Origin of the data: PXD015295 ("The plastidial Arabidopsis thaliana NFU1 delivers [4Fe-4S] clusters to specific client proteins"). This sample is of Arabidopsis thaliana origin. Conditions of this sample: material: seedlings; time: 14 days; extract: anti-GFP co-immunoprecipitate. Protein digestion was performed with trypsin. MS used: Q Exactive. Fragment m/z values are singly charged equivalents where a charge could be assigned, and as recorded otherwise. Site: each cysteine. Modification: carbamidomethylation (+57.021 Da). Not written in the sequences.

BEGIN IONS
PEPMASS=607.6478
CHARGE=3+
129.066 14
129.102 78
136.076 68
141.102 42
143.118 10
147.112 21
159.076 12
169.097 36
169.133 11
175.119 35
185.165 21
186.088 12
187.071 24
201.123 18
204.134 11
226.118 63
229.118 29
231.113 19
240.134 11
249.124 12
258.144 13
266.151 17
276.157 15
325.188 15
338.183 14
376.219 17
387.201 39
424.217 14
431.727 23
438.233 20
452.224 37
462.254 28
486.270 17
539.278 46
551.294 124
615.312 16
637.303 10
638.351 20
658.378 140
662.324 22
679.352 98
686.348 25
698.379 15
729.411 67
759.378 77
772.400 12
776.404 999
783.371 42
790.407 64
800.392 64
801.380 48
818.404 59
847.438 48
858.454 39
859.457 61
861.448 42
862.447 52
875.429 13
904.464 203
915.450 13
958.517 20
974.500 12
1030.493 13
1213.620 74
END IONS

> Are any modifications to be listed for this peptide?
No reportable modification.

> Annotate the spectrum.
175.119: y(1) +R | 338.183: y(2) +Y | 452.224: y(3) +N | 551.294: y(4) +V | 679.352: y(5) +Q | 776.404: y(6) +P | 847.438: y(7) +A | 904.464: y(8) +G | 818.404: b(7) | 974.500: b(9) +VG | 662.324: y(5)-NH3 | 759.378: y(6)-NH3 | 387.201: b(3)-H2O | 486.270: b(4)-H2O | 615.312: b(5)-H2O | 686.348: b(6)-H2O | 800.392: b(7)-H2O | 801.380: b(7)-NH3 | 249.124: a(2) | 790.407: a(7) | 129.066: int GA | 141.102: int AP-CO | 169.097: int AP | 186.088: int AN | 201.123: int VE-CO | 226.118: int PQ | 229.118: int VE | 325.188: int PQV | 136.076: immonium Y

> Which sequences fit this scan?
  EFKVEANVGAPQVNYR (0.98)

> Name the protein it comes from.
Elongation factor G, chloroplastic (CPEFG, Q9SI75), residues 555 to 570 (not unique: other genes encoding it, 3).

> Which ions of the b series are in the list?
b7 and b9.

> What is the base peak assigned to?
mz=776.404; ion=y(6); description=the last 6 residues (PQVNYR), charge 1+